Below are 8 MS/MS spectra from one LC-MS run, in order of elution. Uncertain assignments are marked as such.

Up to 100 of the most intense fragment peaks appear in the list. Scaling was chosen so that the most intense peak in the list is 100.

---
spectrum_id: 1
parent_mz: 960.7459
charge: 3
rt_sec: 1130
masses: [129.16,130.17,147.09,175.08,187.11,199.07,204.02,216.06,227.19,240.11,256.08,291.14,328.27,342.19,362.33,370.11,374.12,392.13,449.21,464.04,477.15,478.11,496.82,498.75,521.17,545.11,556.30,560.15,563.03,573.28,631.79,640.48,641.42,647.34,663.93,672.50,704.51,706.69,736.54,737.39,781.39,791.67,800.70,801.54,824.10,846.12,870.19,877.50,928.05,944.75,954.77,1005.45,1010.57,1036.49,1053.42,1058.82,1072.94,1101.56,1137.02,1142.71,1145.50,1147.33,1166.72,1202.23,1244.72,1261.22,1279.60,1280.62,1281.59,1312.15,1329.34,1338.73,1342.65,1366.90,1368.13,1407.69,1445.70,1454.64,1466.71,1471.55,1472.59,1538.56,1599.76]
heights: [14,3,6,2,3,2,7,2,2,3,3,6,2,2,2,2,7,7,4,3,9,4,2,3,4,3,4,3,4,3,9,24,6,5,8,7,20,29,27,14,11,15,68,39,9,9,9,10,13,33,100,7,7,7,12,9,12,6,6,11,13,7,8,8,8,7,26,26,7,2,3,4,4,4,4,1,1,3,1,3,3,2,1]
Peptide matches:
- MENCLGDSR[+0.9840]HEAEKPETSENTETSGK | 0.15
- MENCLGDSRHEAEKPETSEN[+0.9840]TETSGK | 0.15
- MENCLGDSRHEAEKPETSENTETSGK picked at isotope +1 | 0.10
Matched peaks, taking the likeliest candidate: 129.16 y1-18 | 147.09 y1 | 187.11 y2-17 | 204.02 y2 | 291.14 y3 | 392.13 y4 | 477.15 y9^2 | 521.17 y5 | 640.48 y12^2 | 704.51 y13^2 | 706.69 y19^3 | 736.54 y7 | 954.77 p-18^3 | 1036.49 y10-17 | 1053.42 y10 | 1072.94 b19^2 | 1145.50 y21^2 | 1202.23 y22^2 | 1279.60 y12 | 1280.62 y12+i | 1407.69 y13

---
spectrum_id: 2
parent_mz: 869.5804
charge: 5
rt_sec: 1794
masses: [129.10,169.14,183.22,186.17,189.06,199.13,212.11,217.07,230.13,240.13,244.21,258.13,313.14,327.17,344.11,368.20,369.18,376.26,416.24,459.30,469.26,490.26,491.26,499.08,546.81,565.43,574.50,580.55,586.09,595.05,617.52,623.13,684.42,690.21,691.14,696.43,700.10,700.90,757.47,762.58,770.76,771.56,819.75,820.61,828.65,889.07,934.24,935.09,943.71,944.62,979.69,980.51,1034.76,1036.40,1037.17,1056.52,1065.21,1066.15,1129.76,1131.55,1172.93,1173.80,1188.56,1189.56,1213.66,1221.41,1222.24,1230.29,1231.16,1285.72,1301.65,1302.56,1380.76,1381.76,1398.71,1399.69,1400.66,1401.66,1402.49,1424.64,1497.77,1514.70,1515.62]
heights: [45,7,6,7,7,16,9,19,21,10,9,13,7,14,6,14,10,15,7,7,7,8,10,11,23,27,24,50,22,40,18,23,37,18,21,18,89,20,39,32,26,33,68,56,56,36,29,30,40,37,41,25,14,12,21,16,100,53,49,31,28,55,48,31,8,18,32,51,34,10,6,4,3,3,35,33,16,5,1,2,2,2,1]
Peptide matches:
- QEKPVNGEDKGDSGVDTQNSEGNADEEDPLGPNCYYDKTK picked at isotope +1 | 0.40
- QEKPVNGEDKGDSGVDTQN[+0.9840]SEGNADEEDPLGPNCYYDKTK | 0.20
- QEKPVN[+0.9840]GEDKGDSGVDTQNSEGNADEEDPLGPNCYYDKTK | 0.10
- QEKPVNGEDKGDSGVDTQ[+0.9840]NSEGNADEEDPLGPNCYYDKTK | 0.10
Matched peaks, taking the likeliest candidate: 129.10 y1-18 | 189.06 y3^2 | 230.13 a2 or y2-18 | 240.13 b2-18 | 258.13 b2 | 368.20 b3-18 | 376.26 y3 | 491.26 y4 | 499.08 b9^2 | 565.43 b5-17 | 595.05 y10^2 | 696.43 b6 | 700.10 y12^2 | 757.47 y13^2 | 770.76 b15^2 | 819.75 b24^3 | 828.65 b16^2 | 935.09 y25^3 | 979.69 y17^2 | 1034.76 b20-18^2 or y8 | 1036.40 y18^2 | 1065.21 y19^2 | 1129.76 y20^2 | 1131.55 y9 | 1172.93 y21^2 | 1188.56 y10 | 1189.56 y10+i | 1230.29 y22^2 | 1301.65 y11 | 1302.56 y11+i | 1380.76 y12-18 | 1381.76 y12-17 | 1398.71 y12 | 1399.69 y12+i | 1514.70 y28-18^2

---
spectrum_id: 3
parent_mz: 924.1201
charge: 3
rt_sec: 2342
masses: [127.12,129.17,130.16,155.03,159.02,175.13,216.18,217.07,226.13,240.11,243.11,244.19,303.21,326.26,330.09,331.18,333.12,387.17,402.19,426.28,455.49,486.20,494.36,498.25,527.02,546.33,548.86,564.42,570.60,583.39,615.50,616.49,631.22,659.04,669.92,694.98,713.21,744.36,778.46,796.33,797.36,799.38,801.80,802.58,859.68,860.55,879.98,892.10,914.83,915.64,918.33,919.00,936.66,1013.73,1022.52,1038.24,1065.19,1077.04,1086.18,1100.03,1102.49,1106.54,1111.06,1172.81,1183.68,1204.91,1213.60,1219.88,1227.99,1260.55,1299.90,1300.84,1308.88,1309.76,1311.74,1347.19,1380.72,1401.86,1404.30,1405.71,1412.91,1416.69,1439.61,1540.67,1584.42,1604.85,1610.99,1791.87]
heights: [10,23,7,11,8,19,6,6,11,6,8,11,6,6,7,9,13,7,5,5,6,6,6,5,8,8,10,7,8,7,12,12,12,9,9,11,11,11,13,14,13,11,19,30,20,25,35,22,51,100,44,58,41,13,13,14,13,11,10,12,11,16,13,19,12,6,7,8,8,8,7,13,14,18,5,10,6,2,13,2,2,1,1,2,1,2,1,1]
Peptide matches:
- LRRM[+15.9949]PEVPGLQSAPSCWTTLCHDR picked at isotope +1 | 0.30
Matched peaks: 159.02 imm. W | 175.13 y1 | 426.28 b3 | 498.25 b8^2 | 527.02 b9^2 | 583.39 b10^2 | 744.36 y6 | 799.38 b6 | 802.58 y14^2 | 859.68 y15^2 | 936.66 y17^2 | 1013.73 b18^2 | 1172.81 y21^2 | 1380.72 b12 | 1604.85 y14

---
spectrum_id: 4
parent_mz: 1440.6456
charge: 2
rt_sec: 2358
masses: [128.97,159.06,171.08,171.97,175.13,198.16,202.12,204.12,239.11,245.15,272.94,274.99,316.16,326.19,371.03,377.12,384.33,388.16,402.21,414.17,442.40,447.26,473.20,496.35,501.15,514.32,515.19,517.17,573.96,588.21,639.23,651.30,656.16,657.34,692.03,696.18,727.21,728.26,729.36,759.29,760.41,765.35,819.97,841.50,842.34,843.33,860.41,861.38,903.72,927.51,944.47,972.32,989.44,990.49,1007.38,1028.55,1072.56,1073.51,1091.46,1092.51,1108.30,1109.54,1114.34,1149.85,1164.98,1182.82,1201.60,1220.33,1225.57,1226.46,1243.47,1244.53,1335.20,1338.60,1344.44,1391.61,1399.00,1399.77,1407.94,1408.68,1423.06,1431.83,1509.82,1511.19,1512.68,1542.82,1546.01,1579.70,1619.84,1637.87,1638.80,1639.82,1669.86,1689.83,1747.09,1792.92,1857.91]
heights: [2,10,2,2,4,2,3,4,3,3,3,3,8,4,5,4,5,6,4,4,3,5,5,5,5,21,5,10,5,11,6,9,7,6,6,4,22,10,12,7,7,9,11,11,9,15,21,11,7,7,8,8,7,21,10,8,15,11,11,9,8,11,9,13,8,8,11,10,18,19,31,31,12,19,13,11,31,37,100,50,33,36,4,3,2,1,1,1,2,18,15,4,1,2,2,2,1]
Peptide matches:
- SNWEAGNTFTC[+31.9898]SVLHEGLHNHHTEK | 0.90
Residues the ladder does not order: S1-N2, G6-N7, T10-C11, S12-L14, G17-H19, T23-K25
Matched peaks: 159.06 imm. W | 202.12 b2 | 371.03 b3-17 | 377.12 y3 | 388.16 b3 | 496.35 y4-18 | 514.32 y4 | 515.19 y4+i | 517.17 b4 | 588.21 b5 | 651.30 y5 | 759.29 b7 | 765.35 y6 | 843.33 b8-17 | 860.41 b8 | 861.38 b8+i | 989.44 b9-18 | 990.49 b9-17 | 1007.38 b9 | 1072.56 y9 | 1073.51 y9+i | 1091.46 b10-17 | 1092.51 b10-17+i | 1109.54 y19-18^2 | 1182.82 y21^2 | 1201.60 y10 | 1225.57 b11-18 | 1226.46 b11-17 | 1243.47 b11 | 1338.60 y11 | 1431.83 p-18^2 | 1542.82 b14 | 1619.84 y14-18 | 1637.87 y14 | 1638.80 y14+i

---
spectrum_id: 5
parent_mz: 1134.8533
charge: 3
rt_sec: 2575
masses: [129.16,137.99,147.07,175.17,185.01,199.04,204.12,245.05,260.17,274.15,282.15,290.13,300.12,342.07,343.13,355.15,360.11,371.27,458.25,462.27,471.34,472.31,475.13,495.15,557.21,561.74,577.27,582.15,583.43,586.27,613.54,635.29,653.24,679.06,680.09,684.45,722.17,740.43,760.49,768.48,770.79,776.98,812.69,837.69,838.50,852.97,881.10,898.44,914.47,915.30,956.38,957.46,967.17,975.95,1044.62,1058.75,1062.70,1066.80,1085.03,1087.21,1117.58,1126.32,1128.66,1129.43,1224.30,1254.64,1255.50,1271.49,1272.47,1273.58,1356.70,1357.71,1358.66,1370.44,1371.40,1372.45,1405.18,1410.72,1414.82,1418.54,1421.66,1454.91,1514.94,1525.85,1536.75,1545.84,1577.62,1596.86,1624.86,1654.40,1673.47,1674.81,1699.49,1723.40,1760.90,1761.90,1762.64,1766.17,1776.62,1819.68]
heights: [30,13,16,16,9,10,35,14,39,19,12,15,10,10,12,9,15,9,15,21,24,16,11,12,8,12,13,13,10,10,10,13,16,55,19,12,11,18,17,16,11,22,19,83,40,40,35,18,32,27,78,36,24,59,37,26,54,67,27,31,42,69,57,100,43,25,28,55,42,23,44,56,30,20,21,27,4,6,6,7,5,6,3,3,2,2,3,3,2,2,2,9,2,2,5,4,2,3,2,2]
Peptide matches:
- NQDHSASSEPSMPTTASPGYPN[+0.9840]TPEKLDSDLK | 0.65
- NQDHSASSEPSMPTTASPGYPNTPEKLDSDLK picked at isotope +1 | 0.20
Matched peaks, taking the likeliest candidate: 129.16 y1-18 | 147.07 y1 | 260.17 y2 | 462.27 y4 | 495.15 b4 | 577.27 y5 | 582.15 b5 | 635.29 b6-18 | 653.24 b6 | 679.06 y19^3 | 740.43 b7 | 956.38 b9 | 957.46 b9+i | 1044.62 y9 | 1066.80 y20^2 | 1224.30 y23^2 | 1271.49 b12 | 1272.47 b12+i | 1357.71 y12 | 1358.66 y12+i | 1454.91 y28^2 | 1577.62 y14 | 1674.81 y15 | 1761.90 y16

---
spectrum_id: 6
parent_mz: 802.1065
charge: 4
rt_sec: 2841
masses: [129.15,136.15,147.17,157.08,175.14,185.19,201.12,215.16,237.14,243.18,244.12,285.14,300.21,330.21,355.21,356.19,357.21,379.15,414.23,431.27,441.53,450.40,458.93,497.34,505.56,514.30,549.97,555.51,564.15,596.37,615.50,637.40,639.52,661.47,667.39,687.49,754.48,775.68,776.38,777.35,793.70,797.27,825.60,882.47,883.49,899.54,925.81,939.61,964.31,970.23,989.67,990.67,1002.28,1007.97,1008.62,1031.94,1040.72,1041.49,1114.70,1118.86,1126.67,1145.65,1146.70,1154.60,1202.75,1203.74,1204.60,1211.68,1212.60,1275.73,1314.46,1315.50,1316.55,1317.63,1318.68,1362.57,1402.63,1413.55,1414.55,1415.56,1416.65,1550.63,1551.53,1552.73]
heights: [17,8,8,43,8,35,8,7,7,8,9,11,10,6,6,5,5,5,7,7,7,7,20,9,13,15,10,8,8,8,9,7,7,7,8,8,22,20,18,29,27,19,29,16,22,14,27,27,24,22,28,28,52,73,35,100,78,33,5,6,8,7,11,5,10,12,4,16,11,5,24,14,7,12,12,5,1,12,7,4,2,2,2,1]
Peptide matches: unknown

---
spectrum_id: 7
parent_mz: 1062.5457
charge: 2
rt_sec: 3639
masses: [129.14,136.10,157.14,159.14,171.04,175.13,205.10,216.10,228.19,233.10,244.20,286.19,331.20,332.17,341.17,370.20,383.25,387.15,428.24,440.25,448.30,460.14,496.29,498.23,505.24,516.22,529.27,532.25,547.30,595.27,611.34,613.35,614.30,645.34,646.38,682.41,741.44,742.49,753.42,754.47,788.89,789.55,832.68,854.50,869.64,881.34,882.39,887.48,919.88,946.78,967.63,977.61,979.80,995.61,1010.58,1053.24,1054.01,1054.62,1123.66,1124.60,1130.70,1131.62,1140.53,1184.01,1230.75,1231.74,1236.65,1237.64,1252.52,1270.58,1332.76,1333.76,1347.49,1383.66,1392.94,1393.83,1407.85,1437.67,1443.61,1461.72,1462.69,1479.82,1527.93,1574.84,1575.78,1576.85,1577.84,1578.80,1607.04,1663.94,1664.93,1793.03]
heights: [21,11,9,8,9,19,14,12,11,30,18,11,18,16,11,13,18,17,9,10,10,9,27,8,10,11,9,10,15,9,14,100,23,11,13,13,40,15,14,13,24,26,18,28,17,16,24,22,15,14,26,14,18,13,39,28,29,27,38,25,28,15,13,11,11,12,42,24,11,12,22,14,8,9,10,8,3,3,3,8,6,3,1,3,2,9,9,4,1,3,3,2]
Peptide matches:
- TMVQSPSGVILQEAADIHAR picked at isotope +1 | 0.90
Protein match: Desmoplakin (Dsp, E9Q557)
Residues: 995-1014
Residues the ladder does not order: T1-M2, S7-V9, H18-A19
Matched peaks: 157.14 y1-18 | 175.13 y1 | 205.10 a2 | 228.19 y2-18 | 233.10 b2 | 332.17 b3 | 383.25 y3 | 460.14 b4 | 496.29 y4 | 529.27 b5-18 | 547.30 b5 | 611.34 y5 | 682.41 y6 | 753.42 y7 | 788.89 y15^2 | 832.68 y16^2 | 882.39 y8 | 887.48 b9 | 1010.58 y9 | 1053.24 p-18^2 | 1123.66 y10 | 1124.60 y10+i | 1236.65 y11 | 1237.64 y11+i | 1479.82 y14 | 1576.85 y15 | 1577.84 y15+i | 1663.94 y16 | 1664.93 y16+i

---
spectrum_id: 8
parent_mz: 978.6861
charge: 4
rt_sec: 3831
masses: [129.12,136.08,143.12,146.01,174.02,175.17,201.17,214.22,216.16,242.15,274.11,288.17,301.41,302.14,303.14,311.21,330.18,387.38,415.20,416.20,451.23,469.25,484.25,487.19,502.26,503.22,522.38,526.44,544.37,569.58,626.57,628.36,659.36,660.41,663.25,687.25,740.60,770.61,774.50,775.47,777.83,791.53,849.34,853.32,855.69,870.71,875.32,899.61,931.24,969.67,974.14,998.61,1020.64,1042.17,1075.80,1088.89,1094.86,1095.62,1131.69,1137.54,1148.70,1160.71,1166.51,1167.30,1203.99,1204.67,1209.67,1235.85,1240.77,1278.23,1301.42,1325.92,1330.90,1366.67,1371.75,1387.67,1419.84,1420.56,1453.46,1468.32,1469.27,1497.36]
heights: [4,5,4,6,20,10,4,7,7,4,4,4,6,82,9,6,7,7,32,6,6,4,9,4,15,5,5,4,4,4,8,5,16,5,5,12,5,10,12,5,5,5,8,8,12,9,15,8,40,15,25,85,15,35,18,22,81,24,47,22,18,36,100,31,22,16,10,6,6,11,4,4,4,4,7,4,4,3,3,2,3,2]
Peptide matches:
- [+43.0058]-MQISQGTMGPPWHQSYHSSSSTSDLSNYDHAYLR | 0.70
Matched peaks: 136.08 imm. Y | 288.17 y2 | 330.18 y5^2 | 451.23 y3 | 469.25 y7^2 | 522.38 y4 | 526.44 y8^2 | 659.36 y5 | 660.41 y5+i | 774.50 y6 | 775.47 y6+i | 777.83 y13^2 | 855.69 b15^2 | 974.14 p-18^4 | 998.61 y26^3 | 1020.64 y18^2 | 1042.17 y27^3 | 1075.80 y28^3 | 1094.86 y29^3 | 1166.51 y31^3 | 1203.99 y32^3 | 1209.67 y21^2 | 1278.23 y22^2 | 1366.67 y11 | 1387.67 b25^2 | 1419.84 y24^2

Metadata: Sample: Mus musculus. Sample details: strain: TX1072 female embryonic stem cell line or derived clone; material: embryonic stem cell nuclear extract; extract: anti-FLAG immunoprecipitation, on-bead digest. The proteins had been digested by trypsin. Instrument = Orbitrap Fusion; fragmentation = HCD. Fragments were measured at unit resolution, so match them within 0.5 m/z.